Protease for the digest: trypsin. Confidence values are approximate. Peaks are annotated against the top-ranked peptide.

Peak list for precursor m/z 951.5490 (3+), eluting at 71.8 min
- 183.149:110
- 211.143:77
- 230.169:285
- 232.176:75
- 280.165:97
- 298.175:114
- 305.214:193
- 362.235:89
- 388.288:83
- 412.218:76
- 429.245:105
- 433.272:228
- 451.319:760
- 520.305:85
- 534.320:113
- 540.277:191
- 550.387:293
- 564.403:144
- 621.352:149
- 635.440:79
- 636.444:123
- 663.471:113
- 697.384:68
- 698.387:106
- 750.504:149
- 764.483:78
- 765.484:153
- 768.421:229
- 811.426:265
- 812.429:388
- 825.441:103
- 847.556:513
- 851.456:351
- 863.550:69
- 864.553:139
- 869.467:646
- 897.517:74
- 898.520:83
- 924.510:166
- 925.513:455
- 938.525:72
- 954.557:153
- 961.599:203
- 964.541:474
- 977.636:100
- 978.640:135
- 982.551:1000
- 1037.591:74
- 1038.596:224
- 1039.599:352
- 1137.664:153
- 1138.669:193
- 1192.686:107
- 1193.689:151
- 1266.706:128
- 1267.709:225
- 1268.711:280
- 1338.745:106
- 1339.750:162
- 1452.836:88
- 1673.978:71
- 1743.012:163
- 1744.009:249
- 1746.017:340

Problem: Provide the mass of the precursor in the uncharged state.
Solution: Applying (m/z − 1.00728) × 3 yields 2851.625 Da.

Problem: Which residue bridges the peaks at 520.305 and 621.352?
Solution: The distance between the peaks is 101.047, which fits the residue mass of threonine (T), 101.048.

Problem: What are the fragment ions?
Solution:
* 183.149 = internal LP-CO
* 211.143 = internal LP
* 280.165 = internal PLS-H2O
* 298.175 = internal PLS
* 305.214 = intact tag
* 412.218 = internal PLSN
* 433.272 = b1
* 451.319 = y1
* 520.305 = b2
* 540.277 = internal PLSNQ
* 550.387 = y2
* 621.352 = b3
* 663.471 = y3
* 750.504 = y4
* 768.421 = b4
* 847.556 = y5
* 851.456 = b5-H2O
* 869.467 = b5
* 954.557 = a6
* 961.599 = y6
* 964.541 = b6-H2O
* 982.551 = b6
* 1192.686 = b8
* 1193.689 = b8 iso1

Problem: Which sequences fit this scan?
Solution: {"(tmtpro)-QSTFTLPLSNQLASVNPSLVK(tmtpro)": 0.99}